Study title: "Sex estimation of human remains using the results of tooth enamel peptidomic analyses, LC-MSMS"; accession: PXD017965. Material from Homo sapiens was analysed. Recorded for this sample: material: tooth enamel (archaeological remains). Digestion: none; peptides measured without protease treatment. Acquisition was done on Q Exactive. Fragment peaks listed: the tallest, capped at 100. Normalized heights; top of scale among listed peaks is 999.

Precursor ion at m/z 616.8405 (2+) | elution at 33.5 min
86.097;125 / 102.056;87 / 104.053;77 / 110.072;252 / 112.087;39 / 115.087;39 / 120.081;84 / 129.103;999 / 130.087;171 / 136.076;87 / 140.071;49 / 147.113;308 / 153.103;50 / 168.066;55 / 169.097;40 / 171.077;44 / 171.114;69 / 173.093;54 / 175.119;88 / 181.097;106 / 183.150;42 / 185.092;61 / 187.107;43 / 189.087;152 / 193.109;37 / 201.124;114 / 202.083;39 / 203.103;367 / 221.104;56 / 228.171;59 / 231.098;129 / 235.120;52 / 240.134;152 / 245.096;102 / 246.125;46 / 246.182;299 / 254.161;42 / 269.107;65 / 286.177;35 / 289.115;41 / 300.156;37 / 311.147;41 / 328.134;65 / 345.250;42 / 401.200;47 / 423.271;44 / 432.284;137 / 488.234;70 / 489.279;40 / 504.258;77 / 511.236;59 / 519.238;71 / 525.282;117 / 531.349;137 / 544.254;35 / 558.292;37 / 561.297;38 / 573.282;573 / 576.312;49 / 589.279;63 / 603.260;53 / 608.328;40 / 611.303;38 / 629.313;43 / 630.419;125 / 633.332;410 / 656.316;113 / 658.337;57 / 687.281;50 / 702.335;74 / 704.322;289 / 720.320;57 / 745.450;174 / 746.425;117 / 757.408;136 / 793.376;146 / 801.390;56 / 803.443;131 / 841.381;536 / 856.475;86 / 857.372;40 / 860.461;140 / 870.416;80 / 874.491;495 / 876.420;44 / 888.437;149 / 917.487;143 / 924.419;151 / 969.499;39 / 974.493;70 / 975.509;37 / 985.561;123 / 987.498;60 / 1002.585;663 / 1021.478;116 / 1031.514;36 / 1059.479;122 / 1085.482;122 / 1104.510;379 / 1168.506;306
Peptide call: TEKEDVVSVVK [confident]
Calculated mass: 1231.6660 Da
Precursor mass error: +0.4 ppm
Share of listed intensity explained: 41%
Cleavages seen: 9 of 10
Species: Homo sapiens
Measured neutral mass: 1231.666 Da
Order not shown by the fragments: T1-E2
Peak identities:
147.11,y(1)
246.18,y(2)
345.25,y(3)
432.28,y(4)
531.35,y(5)
630.42,y(6)
745.45,y(7)
874.49,y(8)
1002.59,y(9)
231.10,b(2)
488.23,b(4)
603.26,b(5)
702.34,b(6)
801.39,b(7)
401.20,b(7)++
888.44,b(8)
987.50,b(9)
129.10,y(1)-H2O
130.09,y(1)-NH3
228.17,y(2)-H2O
856.48,y(8)-H2O
985.56,y(9)-NH3
870.42,b(8)-H2O
969.50,b(9)-H2O
203.10,a(2)
608.33,precursor-NH3++
286.18,VVS internal
102.06,immonium E